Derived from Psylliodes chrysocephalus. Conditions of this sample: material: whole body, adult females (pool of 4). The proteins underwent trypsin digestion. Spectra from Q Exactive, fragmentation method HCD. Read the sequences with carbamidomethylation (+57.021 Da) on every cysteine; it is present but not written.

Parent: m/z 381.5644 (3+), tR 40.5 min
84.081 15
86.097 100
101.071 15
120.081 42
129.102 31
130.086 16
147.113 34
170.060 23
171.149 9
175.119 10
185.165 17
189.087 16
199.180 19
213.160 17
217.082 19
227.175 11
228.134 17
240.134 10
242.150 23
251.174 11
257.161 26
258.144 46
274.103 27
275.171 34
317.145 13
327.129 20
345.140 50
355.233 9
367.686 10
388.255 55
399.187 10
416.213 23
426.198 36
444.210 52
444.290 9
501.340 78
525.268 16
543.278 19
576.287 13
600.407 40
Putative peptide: SEGAVVVLLQK
Estimated confidence: secure
Lower-ranked matches: n/a
Chemical formula: C51H91N13O16; Calculated mass: 1141.6707 Da; Precursor mass error: +0.6 ppm; Intensity explained: 87%; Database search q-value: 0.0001; Source protein: Fatty acid synthase (PSYICH_LOCUS15116, A0A9P0DBQ1); Position in protein: 241-251; Organism: Psylliodes chrysocephalus; Precursor neutral mass: 1141.671 Da; Order not shown by the fragments: S1-E2
Labelled peaks: 86.097 [imm(L/I)], 501.340 [y4], 388.255 [y3], 444.210 [b5], 345.140 [b4], 258.144 [y2-NH3], 600.407 [y5], 426.198 [b5-H2O], 275.171 [y2], 147.113 [y1], 129.102 [y1-H2O], 274.103 [b3], 257.161 [y2-H2O], 416.213 [a5], 242.150 [internal-LQ], 327.129 [b4-H2O], 199.180 [internal-LL-CO], 543.278 [b6], 217.082 [b2], 185.165 [internal-VL-CO], 228.134 [internal-GAV], 213.160 [internal-VL], 189.087 [a2], 130.086 [y1-NH3], 525.268 [b6-H2O], 84.081 [imm(K-NH3)], 101.071 [imm(Q)], 317.145 [a4], 227.175 [internal-LL], 251.174 [y4++], 355.233 [internal-LLQ]